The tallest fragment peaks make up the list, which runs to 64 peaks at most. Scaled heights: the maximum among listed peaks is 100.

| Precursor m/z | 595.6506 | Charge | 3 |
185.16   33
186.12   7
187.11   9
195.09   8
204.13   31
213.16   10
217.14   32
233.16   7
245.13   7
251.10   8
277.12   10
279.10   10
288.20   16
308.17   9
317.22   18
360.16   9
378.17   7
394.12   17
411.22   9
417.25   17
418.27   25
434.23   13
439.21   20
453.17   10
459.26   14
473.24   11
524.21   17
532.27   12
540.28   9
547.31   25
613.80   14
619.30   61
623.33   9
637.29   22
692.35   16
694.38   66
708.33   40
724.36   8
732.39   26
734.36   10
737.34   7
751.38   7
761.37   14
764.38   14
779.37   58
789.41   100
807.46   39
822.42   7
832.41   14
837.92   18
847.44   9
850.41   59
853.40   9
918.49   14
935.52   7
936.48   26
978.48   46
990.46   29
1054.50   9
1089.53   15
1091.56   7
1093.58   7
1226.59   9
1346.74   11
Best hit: MLGHPGVSAQLFETLGK, 0.99
Calculated monoisotopic mass: 1783.9291 Da; Intensity explained: 38%; Cleavages seen: 10 of 16; From protein: Aspartokinase/homoserine dehydrogenase (CT2030, Q8KAX1); Position in protein: 406-422; Species: Chlorobaculum tepidum; Order taken from the database: M1-L2, G3-H4, P5-V7, S8-A9, G16-K17
Peak annotations:
185.16   33 = ?
186.12   7 = y2-H2O
187.11   9 = y2-NH3
195.09   8 = ?
204.13   31 = y2
213.16   10 = ?
217.14   32 = a2
233.16   7 = ?
245.13   7 = b2
251.10   8 = ?
277.12   10 = ?
279.10   10 = ?
288.20   16 = ?
308.17   9 = int LGH
317.22   18 = y3
360.16   9 = int FET-H2O
378.17   7 = int FET
394.12   17 = ?
411.22   9 = a4
417.25   17 = ?
418.27   25 = y4
434.23   13 = ?
439.21   20 = b4
453.17   10 = ?
459.26   14 = y8-H2O++
473.24   11 = ?
524.21   17 = ?
532.27   12 = ?
540.28   9 = int PGVSAQ
547.31   25 = y5
613.80   14 = ?
619.30   61 = ?
623.33   9 = ?
637.29   22 = ?
692.35   16 = b7
694.38   66 = y6
708.33   40 = ?
724.36   8 = ?
732.39   26 = ?
734.36   10 = ?
737.34   7 = ?
751.38   7 = ?
761.37   14 = b8-H2O
764.38   14 = ?
779.37   58 = ?
789.41   100 = ?
807.46   39 = y7
822.42   7 = ?
832.41   14 = b9-H2O
837.92   18 = ?
847.44   9 = ?
850.41   59 = ?
853.40   9 = ?
918.49   14 = y8-NH3
935.52   7 = y8
936.48   26 = ?
978.48   46 = b10
990.46   29 = ?
1054.50   9 = ?
1089.53   15 = ?
1091.56   7 = b11
1093.58   7 = y10
1226.59   9 = ?
1346.74   11 = y13
Probable second peptide in the scan: AEHDALAAAFGLSDELR, charge 3, m/z 595.96; its peaks: 288.20 is y2, 417.25 is y3, 453.17 is b4, 524.21 is b5, 532.27 is y4, 619.30 is y5, 637.29 is b6, 708.33 is b7, 732.39 is y6, 779.37 is b8, 789.41 is y7, 936.48 is y8, 1054.50 is b11

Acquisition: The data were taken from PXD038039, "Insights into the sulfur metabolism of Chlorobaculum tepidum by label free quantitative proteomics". The specimen is from Chlorobaculum tepidum TLS. Enzymatic digestion was performed using trypsin. Frag. method: HCD.